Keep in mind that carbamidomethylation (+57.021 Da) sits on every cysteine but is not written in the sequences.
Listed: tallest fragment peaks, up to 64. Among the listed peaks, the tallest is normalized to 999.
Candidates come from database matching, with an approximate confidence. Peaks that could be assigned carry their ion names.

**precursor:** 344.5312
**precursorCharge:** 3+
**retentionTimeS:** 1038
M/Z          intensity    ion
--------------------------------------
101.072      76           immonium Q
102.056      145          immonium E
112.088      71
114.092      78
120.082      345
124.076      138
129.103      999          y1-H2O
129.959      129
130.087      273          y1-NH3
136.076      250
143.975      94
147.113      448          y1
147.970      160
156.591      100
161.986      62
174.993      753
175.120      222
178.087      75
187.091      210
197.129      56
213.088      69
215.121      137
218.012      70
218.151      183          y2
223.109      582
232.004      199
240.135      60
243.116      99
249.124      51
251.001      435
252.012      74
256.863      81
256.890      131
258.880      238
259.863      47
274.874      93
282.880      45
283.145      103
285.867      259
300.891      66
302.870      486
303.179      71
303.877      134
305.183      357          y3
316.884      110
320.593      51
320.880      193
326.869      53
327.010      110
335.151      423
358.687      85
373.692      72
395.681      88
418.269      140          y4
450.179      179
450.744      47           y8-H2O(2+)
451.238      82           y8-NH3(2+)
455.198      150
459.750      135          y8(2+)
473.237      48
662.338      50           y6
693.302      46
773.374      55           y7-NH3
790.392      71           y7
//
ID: IKQS(fo)ELSAK
Match probability: 85%
Modifications: formylation on S4 | Monoisotopic mass: 1030.5659 Da | Precursor mass error: +5.7 ppm | Bonds covered: 7 of 8 | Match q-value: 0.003 | From protein: Apolipoprotein C-I (APOC1, P02654) | Position in protein: 55-63 | Organism: Homo sapiens | Order not fixed by the main ion series: S4-E5

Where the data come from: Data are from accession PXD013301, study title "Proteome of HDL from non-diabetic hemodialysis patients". Sample origin: Homo sapiens. Experimental condition: material: HDL from plasma; clinical group: healthy control (potential kidney donor). Proteolytic enzyme: trypsin. Which instrument? Q Exactive.